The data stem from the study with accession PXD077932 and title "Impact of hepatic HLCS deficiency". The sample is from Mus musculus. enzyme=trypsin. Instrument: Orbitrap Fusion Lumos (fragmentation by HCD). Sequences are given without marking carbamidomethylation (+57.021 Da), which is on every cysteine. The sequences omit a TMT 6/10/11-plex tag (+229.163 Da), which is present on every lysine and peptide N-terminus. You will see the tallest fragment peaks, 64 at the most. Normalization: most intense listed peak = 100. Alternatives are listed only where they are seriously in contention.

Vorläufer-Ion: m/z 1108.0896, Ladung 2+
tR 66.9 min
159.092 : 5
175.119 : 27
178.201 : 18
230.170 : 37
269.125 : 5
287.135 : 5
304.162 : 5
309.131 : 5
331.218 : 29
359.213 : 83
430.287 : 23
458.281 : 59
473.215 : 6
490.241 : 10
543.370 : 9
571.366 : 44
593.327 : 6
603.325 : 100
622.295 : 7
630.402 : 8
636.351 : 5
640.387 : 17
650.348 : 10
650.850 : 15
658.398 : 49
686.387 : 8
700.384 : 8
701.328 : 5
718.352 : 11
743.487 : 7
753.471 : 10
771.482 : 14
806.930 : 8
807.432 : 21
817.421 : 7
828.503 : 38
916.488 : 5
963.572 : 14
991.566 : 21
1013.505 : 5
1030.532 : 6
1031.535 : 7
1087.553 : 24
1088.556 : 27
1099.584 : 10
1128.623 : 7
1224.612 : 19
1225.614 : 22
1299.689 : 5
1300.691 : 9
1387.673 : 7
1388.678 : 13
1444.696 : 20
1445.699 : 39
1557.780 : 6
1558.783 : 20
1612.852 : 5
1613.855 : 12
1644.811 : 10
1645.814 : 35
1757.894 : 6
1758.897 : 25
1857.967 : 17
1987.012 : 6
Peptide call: EVLSLGYHGNVVDLWER
Confidence: 0.99
Could also be: n/a
Theoretical neutral mass: 2214.1636 Da
Error: +0.5 ppm
Intensity explained: 79%
Cleavages seen: 16 of 16
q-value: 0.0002
Protein: Urocanate hydratase (Uroc1, Q8VC12)
Neutral mass: 2214.165 Da
Peak annotations: 159.092 = imm W; 175.119 = y1; 230.170 = intact tag; 287.135 = y2-NH3; 304.162 = y2; 309.131 = HGN internal; 331.218 = a1; 359.213 = b1; 430.287 = a2; 458.281 = b2; 473.215 = y3-NH3; 490.241 = y3; 543.370 = a3; 571.366 = b3; 593.327 = b9 2+; 603.325 = y4; 630.402 = a4; 640.387 = b4-H2O; 650.348 = b10 2+; 650.850 = b10 2+ isotope; 658.398 = b4; 701.328 = y5-NH3; 718.352 = y5; 743.487 = a5; 753.471 = b5-H2O; 771.482 = b5; 806.930 = b13 2+; 817.421 = y6; 828.503 = b6; 916.488 = y7; 963.572 = a7; 991.566 = b7; 1013.505 = y8-NH3; 1030.532 = y8; 1031.535 = y8 isotope; 1087.553 = y9; 1088.556 = y9 isotope; 1099.584 = p-NH3 2+; 1128.623 = b8; 1224.612 = y10; 1225.614 = y10 isotope; 1299.689 = b10; 1300.691 = b10 isotope; 1387.673 = y11; 1444.696 = y12; 1557.780 = y13; 1612.852 = b13; 1644.811 = y14; 1757.894 = y15